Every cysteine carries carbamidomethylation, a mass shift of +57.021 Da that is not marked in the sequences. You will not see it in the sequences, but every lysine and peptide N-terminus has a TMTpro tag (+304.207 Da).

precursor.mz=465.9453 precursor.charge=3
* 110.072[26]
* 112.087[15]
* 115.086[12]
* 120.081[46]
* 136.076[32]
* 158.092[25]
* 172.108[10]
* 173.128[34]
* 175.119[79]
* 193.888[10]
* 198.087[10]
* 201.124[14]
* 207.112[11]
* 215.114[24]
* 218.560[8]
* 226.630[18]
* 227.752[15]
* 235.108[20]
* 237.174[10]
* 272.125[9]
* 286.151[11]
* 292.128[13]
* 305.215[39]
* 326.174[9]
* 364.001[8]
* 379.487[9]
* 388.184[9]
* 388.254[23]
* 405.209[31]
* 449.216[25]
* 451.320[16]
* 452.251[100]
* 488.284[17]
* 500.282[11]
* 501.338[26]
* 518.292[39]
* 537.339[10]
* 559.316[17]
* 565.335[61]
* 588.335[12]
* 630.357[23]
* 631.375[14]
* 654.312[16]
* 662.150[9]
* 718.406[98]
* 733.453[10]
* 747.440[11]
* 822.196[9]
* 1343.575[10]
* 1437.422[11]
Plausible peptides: {"M(+15.99)LISILTER": 0.99}
Error: +0.9 ppm | Explained intensity: 56% | Bond coverage: 7 of 8 | From protein: Annexin A3 (ANXA3, P12429) | Residues: 40-48 | Residues whose order the peaks leave open: T7-E8
Annotated peaks: {"R-NH3 immonium": 112.087, "y1-NH3": 158.092, "int IS-CO": 173.128, "y1": 175.119, "int IS": 201.124, "y2-H2O": 286.151, "tag ion": 305.215, "y3-NH3": 388.184, "y3": 405.209, "b1": 452.251, "y4-H2O": 500.282, "b2-CH4SO": 501.338, "y4": 518.292, "a2": 537.339, "b2": 565.335, "y5": 631.375, "y6": 718.406, "b4-H2O": 747.440}

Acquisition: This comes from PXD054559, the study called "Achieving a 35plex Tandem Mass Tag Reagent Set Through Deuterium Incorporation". The specimen is from Homo sapiens. Conditions of this sample: material: cells. Proteins were cut into peptides with trypsin. Acquired with HCD fragmentation.